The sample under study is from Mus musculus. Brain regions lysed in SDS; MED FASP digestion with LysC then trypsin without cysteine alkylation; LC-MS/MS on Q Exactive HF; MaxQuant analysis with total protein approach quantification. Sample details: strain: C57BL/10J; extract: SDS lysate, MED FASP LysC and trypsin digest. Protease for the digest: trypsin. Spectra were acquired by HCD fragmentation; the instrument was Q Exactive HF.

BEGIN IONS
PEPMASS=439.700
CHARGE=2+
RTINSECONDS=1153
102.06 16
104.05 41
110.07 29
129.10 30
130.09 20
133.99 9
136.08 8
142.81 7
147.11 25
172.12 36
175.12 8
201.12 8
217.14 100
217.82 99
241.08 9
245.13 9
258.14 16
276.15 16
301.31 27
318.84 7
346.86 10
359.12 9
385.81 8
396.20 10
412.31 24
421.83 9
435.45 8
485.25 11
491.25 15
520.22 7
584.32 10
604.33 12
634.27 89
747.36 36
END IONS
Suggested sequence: MLGGDEEK (confidence 99%)
Calculated mass: 877.3851 Da
Bonds covered: 5 of 7
Taxon: Mus musculus
Residues the ladder does not order: D5-E6
Fragment annotation: 102.06 is Imm-E, 104.05 is Imm-M, 129.10 is y1-H2O+, 130.09 is y1-NH3+, 147.11 is y1+, 217.14 is a2+, 245.13 is b2+, 258.14 is y2-H2O+, 276.15 is y2+, 359.12 is internal GGDE, 520.22 is y4+, 634.27 is y6+, 747.36 is y7+